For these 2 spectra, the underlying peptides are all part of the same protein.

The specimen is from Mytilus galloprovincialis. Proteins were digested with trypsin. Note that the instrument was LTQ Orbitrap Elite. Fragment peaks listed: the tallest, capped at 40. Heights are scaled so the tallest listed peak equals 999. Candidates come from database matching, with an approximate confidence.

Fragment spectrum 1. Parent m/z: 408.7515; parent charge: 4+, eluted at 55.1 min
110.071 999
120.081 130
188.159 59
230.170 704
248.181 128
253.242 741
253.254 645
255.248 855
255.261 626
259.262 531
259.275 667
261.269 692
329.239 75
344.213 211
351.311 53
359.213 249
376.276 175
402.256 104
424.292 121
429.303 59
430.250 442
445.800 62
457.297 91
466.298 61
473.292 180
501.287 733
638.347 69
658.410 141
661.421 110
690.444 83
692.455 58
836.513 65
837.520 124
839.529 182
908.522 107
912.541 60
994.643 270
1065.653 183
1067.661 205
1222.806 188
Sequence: [TMT6plex]-EAAHFNK[TMT6plex]K[TMT6plex]
P(correct): 99%
Peak annotations: {"110.071": "immonium H", "120.081": "immonium F", "230.170": "whole tag", "359.213": "b1", "376.276": "y1", "402.256": "a2", "424.292": "y3++", "430.250": "b2", "473.292": "a3", "501.287": "b3", "638.347": "b4", "994.643": "y4"}

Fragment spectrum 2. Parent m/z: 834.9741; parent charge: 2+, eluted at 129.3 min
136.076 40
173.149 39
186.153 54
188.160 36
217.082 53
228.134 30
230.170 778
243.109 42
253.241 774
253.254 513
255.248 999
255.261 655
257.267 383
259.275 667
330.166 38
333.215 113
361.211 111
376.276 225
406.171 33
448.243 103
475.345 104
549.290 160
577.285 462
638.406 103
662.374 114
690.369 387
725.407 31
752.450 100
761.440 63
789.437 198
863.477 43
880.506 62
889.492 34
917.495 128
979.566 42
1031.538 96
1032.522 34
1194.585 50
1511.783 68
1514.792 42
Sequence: [TMT6plex]-MSELVQNYVK[TMT6plex]
P(correct): 99%
Peak annotations: {"136.076": "immonium Y", "230.170": "whole tag", "330.166": "SEL internal", "333.215": "a1", "361.211": "b1", "376.276": "y1", "406.171": "QNY internal", "448.243": "b2", "475.345": "y2", "549.290": "a3", "577.285": "b3", "638.406": "y3", "662.374": "a4", "690.369": "b4", "752.450": "y4", "761.440": "a5", "789.437": "b5", "863.477": "y5-NH3", "880.506": "y5", "917.495": "b6", "1031.538": "b7"}

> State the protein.
thioredoxin-disulfide reductase (NADPH) (MGAL_10B034914, A0A8B6FNI6).

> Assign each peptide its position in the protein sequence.
EAAHFNKK (21-28), MSELVQNYVK (92-101).

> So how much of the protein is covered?
18 of 498 residues, which is 4%.